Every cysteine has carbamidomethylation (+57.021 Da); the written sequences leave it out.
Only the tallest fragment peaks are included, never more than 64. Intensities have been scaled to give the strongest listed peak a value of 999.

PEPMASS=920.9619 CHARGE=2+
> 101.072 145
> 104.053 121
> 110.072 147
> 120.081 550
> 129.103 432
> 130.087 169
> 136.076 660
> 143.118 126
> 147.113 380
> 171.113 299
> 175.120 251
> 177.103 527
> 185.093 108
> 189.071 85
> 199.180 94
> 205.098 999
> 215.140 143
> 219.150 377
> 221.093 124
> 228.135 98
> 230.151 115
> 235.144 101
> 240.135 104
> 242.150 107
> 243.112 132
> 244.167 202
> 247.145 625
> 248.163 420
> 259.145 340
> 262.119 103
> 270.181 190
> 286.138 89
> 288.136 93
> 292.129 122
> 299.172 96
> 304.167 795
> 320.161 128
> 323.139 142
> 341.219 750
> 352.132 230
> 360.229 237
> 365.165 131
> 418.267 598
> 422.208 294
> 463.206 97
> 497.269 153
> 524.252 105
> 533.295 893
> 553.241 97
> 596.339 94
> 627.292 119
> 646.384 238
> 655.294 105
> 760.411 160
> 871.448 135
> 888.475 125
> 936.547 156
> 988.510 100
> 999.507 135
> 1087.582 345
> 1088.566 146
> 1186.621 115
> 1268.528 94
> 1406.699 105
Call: GFVMGYVAQQNLN(+0.98)GITK
Assignment confidence: 0.99
Lower-ranked matches: none in contention
PTMs: deamidation on N13 | Backbone bonds with an ion: 11 of 16 | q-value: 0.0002 | Source protein: Orotidine 5'-phosphate decarboxylase (pyr-4, P05035) | Taxon: Neurospora crassa | Order taken from the database: G1-F2, M4-Y6, A8-Q9, G14-I15
Fragment assignments:
  101.072 immonium Q
  104.053 immonium M
  120.081 immonium F
  129.103 y1-H2O
  130.087 y1-NH3
  136.076 immonium Y
  143.118 internal VA-CO
  147.113 y1
  171.113 internal VA
  177.103 a2
  189.071 internal MG
  205.098 b2
  215.140 internal IT
  219.150 internal FV-CO
  221.093 internal GY
  228.135 internal NL
  230.151 y2-H2O
  243.112 internal QN
  247.145 internal FV
  248.163 y2
  299.172 internal VAQ
  304.167 b3
  320.161 internal GYV
  352.132 internal MGY
  418.267 y4
  533.295 y5
  646.384 y6
  655.294 b6
  760.411 y7
  871.448 y8-NH3
  888.475 y8
  999.507 y9-NH3
  1087.582 y10

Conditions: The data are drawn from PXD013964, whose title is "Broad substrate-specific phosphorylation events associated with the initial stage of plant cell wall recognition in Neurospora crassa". The sample was obtained from Neurospora crassa. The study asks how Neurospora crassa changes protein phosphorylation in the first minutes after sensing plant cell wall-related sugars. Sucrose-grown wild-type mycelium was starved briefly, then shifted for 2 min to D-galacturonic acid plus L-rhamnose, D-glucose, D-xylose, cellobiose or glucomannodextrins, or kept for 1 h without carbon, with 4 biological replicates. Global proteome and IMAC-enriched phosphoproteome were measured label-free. Experimental condition: strain: FGSC 2489; genotype: wild type; medium: Vogel's salts, pre-grown on 2% sucrose; treatment: D-xylose; dose: 2 mM; time: 2 minute. The digesting enzyme was trypsin. Note that the instrument was Q Exactive.